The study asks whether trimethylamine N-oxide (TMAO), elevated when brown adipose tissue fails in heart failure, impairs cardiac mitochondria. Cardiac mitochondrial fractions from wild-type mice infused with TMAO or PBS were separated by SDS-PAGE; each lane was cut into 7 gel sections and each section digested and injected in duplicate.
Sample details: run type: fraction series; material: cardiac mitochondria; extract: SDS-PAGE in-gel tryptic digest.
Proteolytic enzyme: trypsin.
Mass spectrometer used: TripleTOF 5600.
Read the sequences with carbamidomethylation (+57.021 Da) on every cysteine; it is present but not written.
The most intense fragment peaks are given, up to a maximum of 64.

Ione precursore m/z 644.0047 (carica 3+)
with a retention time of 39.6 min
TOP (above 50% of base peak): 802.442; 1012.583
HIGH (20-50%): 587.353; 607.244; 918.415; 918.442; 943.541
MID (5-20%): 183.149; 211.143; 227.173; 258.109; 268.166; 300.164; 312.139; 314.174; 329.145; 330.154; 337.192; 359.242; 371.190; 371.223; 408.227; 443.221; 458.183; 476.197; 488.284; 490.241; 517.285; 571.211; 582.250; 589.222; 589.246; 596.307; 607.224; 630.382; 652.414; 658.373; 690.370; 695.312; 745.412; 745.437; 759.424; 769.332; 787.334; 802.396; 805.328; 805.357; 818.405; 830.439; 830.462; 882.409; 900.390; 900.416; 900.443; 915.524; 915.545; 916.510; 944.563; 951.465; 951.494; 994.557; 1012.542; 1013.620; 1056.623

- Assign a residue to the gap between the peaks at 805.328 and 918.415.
  A difference of 113.087 is observed; it matches leucine or isoleucine (L/I), residue mass 113.084.

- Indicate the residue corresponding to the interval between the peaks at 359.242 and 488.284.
  Taking the difference yields 129.042, in agreement with glutamate (E), residue mass 129.043.

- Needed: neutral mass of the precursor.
  Applying (m/z − 1.00728) × 3 yields 1928.992 Da.

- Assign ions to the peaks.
  359.242 = y3; 488.284 = y4; 587.353 = y5; 745.412 = y7; 802.442 = y8; 915.524 = y9; 1012.583 = y10; 476.197 = b5; 607.244 = b6; 805.328 = b8; 918.415 = b9; 994.557 = y10-H2O; 258.109 = b3-H2O; 329.145 = b4-H2O; 458.183 = b5-H2O; 589.222 = b6-H2O; 787.334 = b8-H2O; 900.416 = b9-H2O; 183.149 = IP-CO internal; 211.143 = IP internal; 268.166 = PLG internal; 371.190 = AVEA internal

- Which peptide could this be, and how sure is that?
  TSSAEMPTIPLGSAVEAIR - confident, 99%